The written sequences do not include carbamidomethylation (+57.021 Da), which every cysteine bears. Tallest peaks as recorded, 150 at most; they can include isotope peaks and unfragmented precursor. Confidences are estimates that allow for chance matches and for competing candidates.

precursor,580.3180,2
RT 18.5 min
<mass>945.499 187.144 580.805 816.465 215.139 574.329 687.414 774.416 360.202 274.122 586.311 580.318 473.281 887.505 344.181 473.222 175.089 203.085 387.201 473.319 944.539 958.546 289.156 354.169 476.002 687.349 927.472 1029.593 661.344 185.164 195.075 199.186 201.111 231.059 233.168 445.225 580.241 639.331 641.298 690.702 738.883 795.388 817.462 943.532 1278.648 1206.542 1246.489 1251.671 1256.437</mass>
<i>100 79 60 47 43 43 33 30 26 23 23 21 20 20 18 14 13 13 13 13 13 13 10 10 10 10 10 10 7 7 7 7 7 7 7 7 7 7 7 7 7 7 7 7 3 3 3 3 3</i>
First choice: TIEELTLANR
Assignment confidence: near certain, 99%
Also possible: none in contention
Modifications: none
Theoretical neutral mass: 1158.6245 Da
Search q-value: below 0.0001
Precursor neutral mass: 1158.621 Da
What each peak is: 945.499 y8; 187.144 a2; 816.465 y7; 215.139 b2; 574.329 y5; 687.414 y6; 360.202 y3; 586.311 b5; 580.318 prec 2+; 473.281 y4; 344.181 b3; 473.222 b4; 687.349 b6; 445.225 a4; 817.462 y7 13C

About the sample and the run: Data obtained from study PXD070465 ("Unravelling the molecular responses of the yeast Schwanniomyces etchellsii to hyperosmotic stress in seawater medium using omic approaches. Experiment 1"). Experimental condition: organism: Schwanniomyces etchellsii; strain: CECT 11406; material: yeast cells. Digestion protease: trypsin. The spectra were recorded on TripleTOF 6600+.